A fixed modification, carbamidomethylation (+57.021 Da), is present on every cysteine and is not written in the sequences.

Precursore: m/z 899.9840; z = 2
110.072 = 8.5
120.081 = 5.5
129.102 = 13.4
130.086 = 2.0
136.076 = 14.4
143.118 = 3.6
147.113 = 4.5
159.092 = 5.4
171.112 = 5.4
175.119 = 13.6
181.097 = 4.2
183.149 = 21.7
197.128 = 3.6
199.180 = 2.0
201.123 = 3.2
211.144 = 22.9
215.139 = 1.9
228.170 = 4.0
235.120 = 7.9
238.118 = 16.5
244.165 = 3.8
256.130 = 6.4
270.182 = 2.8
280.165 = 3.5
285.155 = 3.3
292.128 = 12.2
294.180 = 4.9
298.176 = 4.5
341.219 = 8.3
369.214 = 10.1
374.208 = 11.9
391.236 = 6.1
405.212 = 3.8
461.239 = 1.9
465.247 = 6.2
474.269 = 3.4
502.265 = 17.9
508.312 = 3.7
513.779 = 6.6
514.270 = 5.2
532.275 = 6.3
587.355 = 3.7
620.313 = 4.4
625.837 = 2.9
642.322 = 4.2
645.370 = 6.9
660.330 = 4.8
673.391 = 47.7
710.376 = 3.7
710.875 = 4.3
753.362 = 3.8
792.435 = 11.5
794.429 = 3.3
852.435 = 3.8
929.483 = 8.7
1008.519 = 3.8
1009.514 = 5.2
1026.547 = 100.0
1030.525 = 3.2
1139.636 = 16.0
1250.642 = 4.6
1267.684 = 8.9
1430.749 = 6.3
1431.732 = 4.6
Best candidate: ASPLYQLPHFNSAVVR [99%]
Modifications: none | Theoretical neutral mass: 1797.9526 Da | Error: +0.5 ppm | Share of listed intensity explained: 73% | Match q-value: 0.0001 | From protein: Translocation complex component (NCU00169, Q7RXN9) | Location: 380-395 | Species: Neurospora crassa | Measured neutral mass: 1797.953 Da | Residues the ladder does not order: A1-P3, N11-V15
Fragment annotation: {"Imm-H": 110.07, "Imm-F": 120.08, "Imm-Y": 136.08, "AV-CO internal": 143.12, "AV internal": 171.11, "y1+": 175.12, "PL-CO internal": 183.15, "PL internal": 211.14, "PH internal": 235.12, "b3-H2O+": 238.12, "b3+": 256.13, "AVV internal": 270.18, "SPL-H2O internal": 280.17, "YQ internal": 292.13, "SPL internal": 298.18, "a4+": 341.22, "b4+": 369.21, "PLY internal": 374.21, "LYQ internal": 405.21, "SPLY internal": 461.24, "y8++": 465.25, "PLYQ internal": 502.27, "y9++": 513.78, "b5-H2O+": 514.27, "b5+": 532.28, "y11-NH3++": 625.84, "b6-H2O+": 642.32, "y6+": 645.37, "b6+": 660.33, "y7+": 792.44, "y8+": 929.48, "y9-H2O+": 1008.52, "y9-NH3+": 1009.51, "y9+": 1026.55, "y10+": 1139.64, "b11-H2O+": 1250.64, "y11+": 1267.68, "y12+": 1430.75}

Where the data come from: Source species: Neurospora crassa. Experimental condition: strain: FGSC 2489; genotype: wild type; medium: Vogel's salts, pre-grown on 2% sucrose; treatment: glucomannodextrins; dose: 2 mM; time: 2 minute. Protein cleavage by trypsin. Spectra were acquired on Q Exactive.